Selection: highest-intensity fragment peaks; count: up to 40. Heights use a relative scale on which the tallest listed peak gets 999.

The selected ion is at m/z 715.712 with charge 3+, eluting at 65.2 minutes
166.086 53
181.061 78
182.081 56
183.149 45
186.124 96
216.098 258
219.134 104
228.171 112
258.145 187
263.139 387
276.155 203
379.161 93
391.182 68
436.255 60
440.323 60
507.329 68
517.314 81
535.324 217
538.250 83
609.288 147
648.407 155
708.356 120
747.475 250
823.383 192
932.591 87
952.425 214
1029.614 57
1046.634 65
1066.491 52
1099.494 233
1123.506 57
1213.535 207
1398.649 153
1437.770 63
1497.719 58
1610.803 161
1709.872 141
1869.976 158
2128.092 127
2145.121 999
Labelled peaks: 186.124 int GK | 228.171 int VK | 258.145 y2-H2O+ | 276.155 y2+ | 391.182 y3+ | 436.255 b4+ | 440.323 int VKVL | 507.329 a5+ | 517.314 b5-H2O+ | 535.324 b5+ | 538.250 y4+ | 609.288 y5+ | 648.407 b6+ | 708.356 y6+ | 747.475 b7+ | 823.383 y7+ | 932.591 b9+ | 952.425 y8+ | 1029.614 b10-NH3+ | 1046.634 b10+ | 1099.494 y9+ | 1213.535 y10+ | 1398.649 y12+ | 1437.770 b13+ | 1497.719 y13+ | 1610.803 y14+ | 1709.872 y15+ | 1869.976 b17+ | 2145.121 parent+
ID: [-17.0265]-QPVKVLVGKNFEDVAFDEK - 0.99
Mods: cyclisation to pyroglutamate on the N-terminus | Calculated monoisotopic mass: 2144.1154 Da | Intensity explained: 78% | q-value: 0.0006 | Protein: Protein disulfide-isomerase (P4HB, P07237) | Location: 367-385 | Measured neutral mass: 2144.114 Da | Residues whose order the peaks leave open: Q1-K4, G8-K9, E18-K19

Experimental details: The study's record names Homo sapiens and Human immunodeficiency virus 1. Recorded for this sample: strain: CD4.221-C*12:02; material: B lymphoblastoid cells; treatment: HIV-1 NL4-3 PolV472A infection; genotype: virus Pol V472A mutant; time: 3 days post infection; extract: HLA class I peptides (W6/32 immunoprecipitation); fraction: even fraction pool. Digestion protocol: none (no protease). Mass spectrometer used: Q Exactive HF.